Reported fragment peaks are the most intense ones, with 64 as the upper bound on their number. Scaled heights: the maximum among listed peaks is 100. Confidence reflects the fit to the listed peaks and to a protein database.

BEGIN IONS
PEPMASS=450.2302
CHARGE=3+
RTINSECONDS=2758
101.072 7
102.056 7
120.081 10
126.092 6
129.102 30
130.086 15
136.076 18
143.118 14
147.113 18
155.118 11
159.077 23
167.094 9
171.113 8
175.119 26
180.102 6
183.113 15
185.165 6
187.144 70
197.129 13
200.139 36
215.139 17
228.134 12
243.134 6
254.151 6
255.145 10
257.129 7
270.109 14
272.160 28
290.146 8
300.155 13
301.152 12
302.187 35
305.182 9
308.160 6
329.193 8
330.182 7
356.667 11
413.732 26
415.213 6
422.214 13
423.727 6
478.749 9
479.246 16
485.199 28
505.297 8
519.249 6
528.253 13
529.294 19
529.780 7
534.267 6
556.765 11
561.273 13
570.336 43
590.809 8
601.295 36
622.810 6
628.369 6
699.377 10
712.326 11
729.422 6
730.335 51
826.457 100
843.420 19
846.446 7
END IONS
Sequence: NLM[+15.9949]QFH[+57.0215]TVGTK
Reliability: 90%
Also possible: nothing close
Mods: oxidation on M3 and carbamidomethylation on H6 | Theoretical neutral mass: 1347.6605 Da | Matched intensity: 20% | Bonds covered: 6 of 10 | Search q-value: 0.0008 | Protein: ATP-dependent RNA helicase DHX30 (DHX30, Q7L2E3)
Annotation: 101.072 (imm Q) | 120.081 (imm F) | 129.102 (y1-H2O) | 130.086 (y1-NH3) | 147.113 (y1) | 200.139 (a2) | 228.134 (b2) | 305.182 (y3) | 415.213 (y7-NH3^2) | 423.727 (y7^2) | 478.749 (y8-H2O^2) | 479.246 (y8-NH3^2) | 505.297 (y5) | 561.273 (y9^2) | 699.377 (y6) | 846.446 (y7)

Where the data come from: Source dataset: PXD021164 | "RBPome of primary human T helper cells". Sample species: Homo sapiens. Conditions of this sample: material: CD4+ T helper cells (TH0 culture); treatment: UV crosslinking; extract: oligo-dT RNA interactome capture eluate, RNase treated. Digestion enzyme: trypsin. Acquired on Q Exactive HF with HCD.